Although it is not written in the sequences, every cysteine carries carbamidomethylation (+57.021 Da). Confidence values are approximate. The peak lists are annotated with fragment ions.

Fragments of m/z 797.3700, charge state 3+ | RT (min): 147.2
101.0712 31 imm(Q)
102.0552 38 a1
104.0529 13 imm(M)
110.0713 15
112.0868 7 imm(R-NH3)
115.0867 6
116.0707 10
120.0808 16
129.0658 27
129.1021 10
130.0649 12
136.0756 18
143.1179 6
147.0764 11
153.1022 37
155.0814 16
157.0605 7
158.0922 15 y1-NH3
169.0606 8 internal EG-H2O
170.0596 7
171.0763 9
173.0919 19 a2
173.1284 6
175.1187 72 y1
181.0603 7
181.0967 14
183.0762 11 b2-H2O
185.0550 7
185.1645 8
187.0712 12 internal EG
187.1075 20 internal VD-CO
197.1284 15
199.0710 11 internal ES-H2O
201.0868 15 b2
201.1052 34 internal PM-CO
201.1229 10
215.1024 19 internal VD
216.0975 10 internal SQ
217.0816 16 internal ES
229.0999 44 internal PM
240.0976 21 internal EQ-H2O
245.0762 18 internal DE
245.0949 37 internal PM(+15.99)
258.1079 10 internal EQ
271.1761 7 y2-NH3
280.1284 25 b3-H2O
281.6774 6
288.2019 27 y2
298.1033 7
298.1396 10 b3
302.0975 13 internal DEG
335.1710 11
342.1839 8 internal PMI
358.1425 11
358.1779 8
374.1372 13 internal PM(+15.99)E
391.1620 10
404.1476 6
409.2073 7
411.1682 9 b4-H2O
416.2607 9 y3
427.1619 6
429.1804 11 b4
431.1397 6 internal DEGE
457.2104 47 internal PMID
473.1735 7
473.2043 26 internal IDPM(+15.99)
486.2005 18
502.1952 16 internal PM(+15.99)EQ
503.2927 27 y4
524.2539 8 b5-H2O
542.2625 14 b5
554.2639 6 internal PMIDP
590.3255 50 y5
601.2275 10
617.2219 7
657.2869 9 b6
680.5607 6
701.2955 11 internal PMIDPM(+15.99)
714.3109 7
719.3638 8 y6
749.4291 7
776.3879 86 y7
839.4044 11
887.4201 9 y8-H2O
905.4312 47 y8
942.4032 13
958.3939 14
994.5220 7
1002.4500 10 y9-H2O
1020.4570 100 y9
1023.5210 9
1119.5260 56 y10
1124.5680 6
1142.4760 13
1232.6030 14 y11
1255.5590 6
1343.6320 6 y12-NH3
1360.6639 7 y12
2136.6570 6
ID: EAPMIDPM(+15.99)EQIVDEGESSQIR (prob. 0.99)
Mass error: +4.4 ppm | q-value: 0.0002 | Source protein: UNC-52/Perlecan, putative (Bm8494, A0A4E9FES7) | Residues: 1627-1647 | Residues the ladder does not order: E1-A2, P7-E9

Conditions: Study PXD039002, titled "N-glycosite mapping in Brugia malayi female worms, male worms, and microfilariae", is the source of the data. organism=Brugia malayi. The enzyme used for digestion was trypsin. Mass spectrometer: Q Exactive.